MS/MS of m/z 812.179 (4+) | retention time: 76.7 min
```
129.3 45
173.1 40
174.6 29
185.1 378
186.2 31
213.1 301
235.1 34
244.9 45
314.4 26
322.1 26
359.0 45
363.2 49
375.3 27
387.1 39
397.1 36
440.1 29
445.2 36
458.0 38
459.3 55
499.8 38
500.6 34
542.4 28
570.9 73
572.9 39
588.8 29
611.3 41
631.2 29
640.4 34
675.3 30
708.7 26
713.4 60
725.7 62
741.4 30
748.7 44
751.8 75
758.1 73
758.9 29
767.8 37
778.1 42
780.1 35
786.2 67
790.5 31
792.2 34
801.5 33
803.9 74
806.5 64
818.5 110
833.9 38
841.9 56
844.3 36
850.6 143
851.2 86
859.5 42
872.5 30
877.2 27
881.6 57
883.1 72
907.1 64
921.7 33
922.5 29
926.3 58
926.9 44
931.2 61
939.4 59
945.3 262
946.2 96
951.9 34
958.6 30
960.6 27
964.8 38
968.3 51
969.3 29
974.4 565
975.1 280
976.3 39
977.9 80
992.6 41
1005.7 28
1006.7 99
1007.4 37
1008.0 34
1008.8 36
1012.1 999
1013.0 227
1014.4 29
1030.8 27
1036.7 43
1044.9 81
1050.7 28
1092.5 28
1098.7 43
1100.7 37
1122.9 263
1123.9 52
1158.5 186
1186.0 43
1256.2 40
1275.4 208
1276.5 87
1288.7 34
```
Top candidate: LVLSGLNPHAGESGTMGTEDRDVLAPAVAVLR
ID confidence: almost certain, 98%
Modifications: none
Share of listed intensity explained: 49%
Cleavages seen: 9 of 31
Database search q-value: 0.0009
Taxon: Methylorubrum extorquens
Observed mass: 3244.687 Da
Order not shown by the fragments: G5-N7, G11-T15, M16-R32
Interpreted peaks: 185.1 [a2], 213.1 [b2], 818.5 [y24+++], 850.6 [y25+++], 907.1 [y17++], 945.3 [y28+++], 974.4 [y29+++], 975.1 [b20-H2O++], 1012.1 [y30+++], 1044.9 [y31+++], 1122.9 [y22++], 1158.5 [y23++], 1275.4 [y25++ or b13]

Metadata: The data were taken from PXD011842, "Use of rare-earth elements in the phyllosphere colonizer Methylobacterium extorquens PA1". The sample analysed here came from Methylorubrum extorquens PA1. Sample details: strain: PA1; material: bacterial cells; setting: in planta (Arabidopsis thaliana phyllosphere). The digesting enzyme was trypsin. Acquired on Orbitrap Fusion with HCD. Fragment m/z values are accurate only to about 0.5.